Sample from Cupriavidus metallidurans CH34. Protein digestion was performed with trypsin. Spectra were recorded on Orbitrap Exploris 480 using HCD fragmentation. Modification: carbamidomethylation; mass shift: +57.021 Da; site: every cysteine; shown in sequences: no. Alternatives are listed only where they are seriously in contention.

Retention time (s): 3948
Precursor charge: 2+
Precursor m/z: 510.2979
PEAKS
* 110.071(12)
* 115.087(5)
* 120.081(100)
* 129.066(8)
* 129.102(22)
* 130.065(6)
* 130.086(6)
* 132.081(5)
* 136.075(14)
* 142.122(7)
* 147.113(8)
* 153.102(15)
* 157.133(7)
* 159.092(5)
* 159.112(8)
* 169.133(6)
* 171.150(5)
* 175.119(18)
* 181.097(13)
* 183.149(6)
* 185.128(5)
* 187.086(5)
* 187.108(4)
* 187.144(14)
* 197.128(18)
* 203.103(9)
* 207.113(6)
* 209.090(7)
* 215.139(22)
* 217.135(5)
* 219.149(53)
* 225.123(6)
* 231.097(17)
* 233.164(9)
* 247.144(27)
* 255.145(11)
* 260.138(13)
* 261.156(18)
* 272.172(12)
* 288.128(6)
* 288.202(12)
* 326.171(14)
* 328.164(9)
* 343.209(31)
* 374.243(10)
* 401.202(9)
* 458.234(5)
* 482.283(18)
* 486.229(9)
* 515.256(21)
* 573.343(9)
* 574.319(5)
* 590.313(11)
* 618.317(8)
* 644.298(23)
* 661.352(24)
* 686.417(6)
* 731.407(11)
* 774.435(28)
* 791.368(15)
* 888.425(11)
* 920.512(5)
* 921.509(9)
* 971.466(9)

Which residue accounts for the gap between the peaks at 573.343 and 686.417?
The match is leucine or isoleucine (L/I): gap 113.074, residue mass 113.084.

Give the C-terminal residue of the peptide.
K (lysine).

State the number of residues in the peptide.
Number of residues: 9.

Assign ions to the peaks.
y1 +K 147.113, y3 +NI 374.243, y5 +AQ 573.343, y6 +L 686.417, y8 +SF 920.512, b2 +VS 187.108, y1-H2O 129.102, y1-NH3 130.086, a2 159.112, imm. F 120.081

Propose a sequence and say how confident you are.
VSFLAQNIK
Chance of being right: 0.98
Further peaks fit a co-eluting peptide: VFLASEINK, 2+, precursor 510.79. Ions: b2 247.144, y2 261.156, y5 590.313, y6 661.352, y7 774.435, y8 921.509